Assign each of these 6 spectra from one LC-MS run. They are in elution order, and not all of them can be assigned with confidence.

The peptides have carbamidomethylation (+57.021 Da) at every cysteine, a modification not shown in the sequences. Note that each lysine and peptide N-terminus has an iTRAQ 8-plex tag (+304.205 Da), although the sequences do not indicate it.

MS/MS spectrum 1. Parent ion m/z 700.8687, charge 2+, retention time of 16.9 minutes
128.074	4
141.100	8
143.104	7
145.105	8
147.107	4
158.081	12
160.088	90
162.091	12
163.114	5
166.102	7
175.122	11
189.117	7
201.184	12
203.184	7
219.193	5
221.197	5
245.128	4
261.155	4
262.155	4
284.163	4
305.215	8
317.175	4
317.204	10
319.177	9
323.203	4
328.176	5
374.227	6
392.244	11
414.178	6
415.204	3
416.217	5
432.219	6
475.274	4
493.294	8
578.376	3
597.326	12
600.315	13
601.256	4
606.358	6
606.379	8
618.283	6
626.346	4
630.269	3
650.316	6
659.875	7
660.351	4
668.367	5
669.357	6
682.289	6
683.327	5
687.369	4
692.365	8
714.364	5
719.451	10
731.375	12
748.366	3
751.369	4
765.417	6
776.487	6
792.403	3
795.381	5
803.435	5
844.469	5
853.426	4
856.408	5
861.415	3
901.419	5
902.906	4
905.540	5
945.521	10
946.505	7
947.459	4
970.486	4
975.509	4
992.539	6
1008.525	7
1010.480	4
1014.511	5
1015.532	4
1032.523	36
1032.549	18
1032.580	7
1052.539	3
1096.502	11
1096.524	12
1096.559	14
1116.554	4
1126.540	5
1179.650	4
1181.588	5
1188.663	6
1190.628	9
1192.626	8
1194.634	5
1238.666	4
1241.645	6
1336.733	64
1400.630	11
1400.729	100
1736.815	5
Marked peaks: 175.122 y1, 262.155 y2, 682.289 y6, 795.381 y7, 392.244 b1, 493.294 b2, 606.379 b3, 719.451 b4, 776.487 b5, 905.540 b6, 992.539 b7, 245.128 y2-NH3, 731.375 y7-CH4SO, 475.274 b2-H2O, 578.376 a3, 692.365 precursor-NH3++, 305.215 tag ion
ID: STIIGESM[Oxidation]SR (confidence 90%)
Calculated monoisotopic mass: 1399.7284 Da; Matched intensity: 13%; Residues the ladder does not order: none

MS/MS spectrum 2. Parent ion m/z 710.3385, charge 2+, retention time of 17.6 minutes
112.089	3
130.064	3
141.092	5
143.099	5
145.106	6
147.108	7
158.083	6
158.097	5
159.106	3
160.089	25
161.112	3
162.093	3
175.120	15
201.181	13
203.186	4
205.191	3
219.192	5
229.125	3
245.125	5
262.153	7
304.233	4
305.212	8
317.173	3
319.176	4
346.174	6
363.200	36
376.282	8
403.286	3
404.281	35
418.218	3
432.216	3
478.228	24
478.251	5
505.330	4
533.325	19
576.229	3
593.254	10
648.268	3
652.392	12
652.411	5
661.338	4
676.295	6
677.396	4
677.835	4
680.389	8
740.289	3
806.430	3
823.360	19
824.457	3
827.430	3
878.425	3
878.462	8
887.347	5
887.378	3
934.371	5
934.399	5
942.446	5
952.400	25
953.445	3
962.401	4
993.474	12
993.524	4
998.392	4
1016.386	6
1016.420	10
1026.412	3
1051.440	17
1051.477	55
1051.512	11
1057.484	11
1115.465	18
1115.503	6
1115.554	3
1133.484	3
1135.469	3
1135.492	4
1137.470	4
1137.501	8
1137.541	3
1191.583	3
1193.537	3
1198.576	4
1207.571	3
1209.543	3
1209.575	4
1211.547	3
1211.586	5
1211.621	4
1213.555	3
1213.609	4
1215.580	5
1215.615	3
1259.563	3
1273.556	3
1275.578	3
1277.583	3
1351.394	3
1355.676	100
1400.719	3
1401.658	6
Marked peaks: 175.120 y1, 262.153 y2, 363.200 y3, 478.228 y4, 593.254 y5, 740.289 y6, 887.347 y7, 1016.386 y8, 404.281 b1, 533.325 b2, 680.389 b3, 827.430 b4, 942.446 b5, 1057.484 b6, 245.125 y2-NH3, 346.174 y3-NH3, 576.229 y5-NH3, 676.295 y6-CH4SO, 823.360 y7-CH4SO, 952.400 y8-CH4SO, 998.392 y8-H2O, 878.462 b5-CH4SO, 376.282 a1, 505.330 a2, 652.392 a3, 112.089 immonium R-NH3, 305.212 tag ion
ID: VEFM[Oxidation]DDTSR (confidence 99%)
Calculated monoisotopic mass: 1418.6654 Da; Matched intensity: 37%; Residues the ladder does not order: none

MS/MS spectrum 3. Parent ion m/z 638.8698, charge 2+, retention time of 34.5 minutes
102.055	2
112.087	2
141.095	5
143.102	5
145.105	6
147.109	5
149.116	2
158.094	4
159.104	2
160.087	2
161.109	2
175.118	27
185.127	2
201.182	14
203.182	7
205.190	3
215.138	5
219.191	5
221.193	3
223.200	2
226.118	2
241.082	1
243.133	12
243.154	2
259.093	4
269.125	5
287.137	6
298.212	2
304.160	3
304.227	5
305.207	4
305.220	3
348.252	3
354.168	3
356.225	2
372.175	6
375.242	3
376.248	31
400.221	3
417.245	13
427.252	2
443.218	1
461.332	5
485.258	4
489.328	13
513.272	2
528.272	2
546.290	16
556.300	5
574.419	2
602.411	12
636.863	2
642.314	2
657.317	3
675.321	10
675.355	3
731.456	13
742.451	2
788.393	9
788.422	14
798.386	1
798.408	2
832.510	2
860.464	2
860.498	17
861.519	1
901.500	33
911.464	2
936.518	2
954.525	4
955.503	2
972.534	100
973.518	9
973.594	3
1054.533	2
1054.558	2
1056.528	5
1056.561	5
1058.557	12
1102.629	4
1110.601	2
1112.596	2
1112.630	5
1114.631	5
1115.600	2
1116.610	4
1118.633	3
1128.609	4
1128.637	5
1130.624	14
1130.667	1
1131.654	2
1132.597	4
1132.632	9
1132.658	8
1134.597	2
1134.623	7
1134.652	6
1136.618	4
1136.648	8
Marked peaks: 175.118 y1, 304.160 y2, 417.245 y3, 546.290 y4, 675.321 y5, 788.422 y6, 901.500 y7, 376.248 b1, 489.328 b2, 602.411 b3, 731.456 b4, 860.498 b5, 973.594 b6, 1102.629 b7, 158.094 y1-NH3, 287.137 y2-NH3, 400.221 y3-NH3, 528.272 y4-H2O, 657.317 y5-H2O, 348.252 a1, 461.332 a2, 574.419 a3, 832.510 a5, 372.175 int LEE, 485.258 int LLEE, 102.055 immonium E, 112.087 immonium R-NH3
ID: ALLEEIER (confidence 95%)
Calculated monoisotopic mass: 1275.7341 Da; Matched intensity: 39%; Residues the ladder does not order: none

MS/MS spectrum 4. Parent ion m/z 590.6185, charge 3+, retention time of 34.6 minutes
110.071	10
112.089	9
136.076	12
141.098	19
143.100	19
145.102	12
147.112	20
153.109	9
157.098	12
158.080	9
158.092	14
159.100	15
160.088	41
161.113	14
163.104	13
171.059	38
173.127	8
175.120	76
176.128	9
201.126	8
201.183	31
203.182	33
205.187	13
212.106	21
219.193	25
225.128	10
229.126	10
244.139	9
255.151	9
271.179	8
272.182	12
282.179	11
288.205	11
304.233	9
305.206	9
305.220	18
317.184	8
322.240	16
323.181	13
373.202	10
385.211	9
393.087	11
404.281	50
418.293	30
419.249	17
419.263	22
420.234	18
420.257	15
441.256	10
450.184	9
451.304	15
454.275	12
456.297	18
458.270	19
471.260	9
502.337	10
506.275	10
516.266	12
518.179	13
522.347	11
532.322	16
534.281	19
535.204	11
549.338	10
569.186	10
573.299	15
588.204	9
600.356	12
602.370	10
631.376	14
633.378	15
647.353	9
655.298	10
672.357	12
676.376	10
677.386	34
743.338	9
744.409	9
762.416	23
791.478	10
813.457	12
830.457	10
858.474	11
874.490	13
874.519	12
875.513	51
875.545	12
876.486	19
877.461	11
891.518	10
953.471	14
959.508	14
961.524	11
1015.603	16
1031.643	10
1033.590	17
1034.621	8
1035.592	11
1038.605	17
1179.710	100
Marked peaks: nothing assigned
ID: unassigned

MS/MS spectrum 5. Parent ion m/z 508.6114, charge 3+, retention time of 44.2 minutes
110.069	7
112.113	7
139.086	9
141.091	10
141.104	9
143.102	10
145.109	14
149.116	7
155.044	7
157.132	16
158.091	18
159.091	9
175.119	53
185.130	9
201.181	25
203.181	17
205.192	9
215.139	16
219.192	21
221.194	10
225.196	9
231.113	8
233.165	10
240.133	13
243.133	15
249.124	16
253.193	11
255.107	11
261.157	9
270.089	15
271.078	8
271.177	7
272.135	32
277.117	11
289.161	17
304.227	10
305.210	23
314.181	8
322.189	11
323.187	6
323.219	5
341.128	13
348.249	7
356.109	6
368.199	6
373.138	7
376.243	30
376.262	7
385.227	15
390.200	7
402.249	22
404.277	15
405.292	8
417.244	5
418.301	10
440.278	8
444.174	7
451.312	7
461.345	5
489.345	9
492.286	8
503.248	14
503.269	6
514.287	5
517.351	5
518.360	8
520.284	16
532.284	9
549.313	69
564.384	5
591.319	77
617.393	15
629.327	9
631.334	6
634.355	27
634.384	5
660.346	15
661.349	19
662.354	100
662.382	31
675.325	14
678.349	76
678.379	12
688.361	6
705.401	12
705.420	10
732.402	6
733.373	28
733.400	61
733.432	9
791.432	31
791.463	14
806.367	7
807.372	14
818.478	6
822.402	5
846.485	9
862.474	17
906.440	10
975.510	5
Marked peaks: nothing assigned
ID: unknown

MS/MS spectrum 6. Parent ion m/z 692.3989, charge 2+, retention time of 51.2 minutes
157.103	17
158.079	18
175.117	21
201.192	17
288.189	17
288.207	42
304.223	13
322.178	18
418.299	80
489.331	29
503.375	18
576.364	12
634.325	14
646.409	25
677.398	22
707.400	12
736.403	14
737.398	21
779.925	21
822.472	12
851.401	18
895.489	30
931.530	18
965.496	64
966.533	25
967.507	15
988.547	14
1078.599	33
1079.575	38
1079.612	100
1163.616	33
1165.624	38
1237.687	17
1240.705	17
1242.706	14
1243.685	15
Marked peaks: 175.117 y1, 288.207 y2, 677.398 y5, 418.299 b1, 489.331 b2, 576.364 b3, 707.400 b4, 1078.599 b7-H2O
ID: LASMFLELR (confidence 80%)

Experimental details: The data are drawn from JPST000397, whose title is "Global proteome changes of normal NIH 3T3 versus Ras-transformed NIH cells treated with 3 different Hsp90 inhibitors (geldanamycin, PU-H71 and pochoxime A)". The analysed material came from Mus musculus. Conditions of this sample: material: cultured fibroblast cells; time: 24 h treatment; medium: DMEM with 10% fetal bovine serum; mixed in run: normal NIH-3T3 and Ras-transformed NIH-3T3 cells treated with vehicle (DMSO), geldanamycin, PU-H71 or pochoxime A. Peptides were generated by digestion with trypsin. Mass spectrometer used: TripleTOF 5600.